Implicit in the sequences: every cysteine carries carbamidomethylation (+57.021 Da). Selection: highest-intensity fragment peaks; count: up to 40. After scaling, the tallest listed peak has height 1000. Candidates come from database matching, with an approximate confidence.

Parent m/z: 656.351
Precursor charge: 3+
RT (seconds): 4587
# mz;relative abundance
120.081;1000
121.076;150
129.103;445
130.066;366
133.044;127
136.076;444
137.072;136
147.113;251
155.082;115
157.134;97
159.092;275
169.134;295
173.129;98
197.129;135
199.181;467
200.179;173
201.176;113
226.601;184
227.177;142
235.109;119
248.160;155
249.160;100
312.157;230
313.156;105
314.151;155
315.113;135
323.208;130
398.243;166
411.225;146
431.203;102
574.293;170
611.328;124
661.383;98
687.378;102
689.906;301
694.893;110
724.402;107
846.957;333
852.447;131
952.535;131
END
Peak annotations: y1 +K = 147.113, y5 = 611.328, y6 +L = 724.402, y8 +DL = 952.535, y1-H2O = 129.103, a2 = 200.179, Y immonium = 136.076
Suggested sequence: VKPETESMIDLLMGIYK
How sure: 90%
Mods: none | Calculated monoisotopic mass: 1966.0155 Da | Bond coverage: 4 of 16 | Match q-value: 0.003 | Measured neutral mass: 1966.031 Da | Stretches of unproven order: V1-I9, D10-L11, M13-Y16

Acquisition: The analysed material came from Arabidopsis thaliana. Sample conditions: strain: Col-0; genotype: wild type; treatment: 15N metabolic labelling. Proteolytic enzyme: trypsin. Acquisition: HCD on Orbitrap Exploris 240.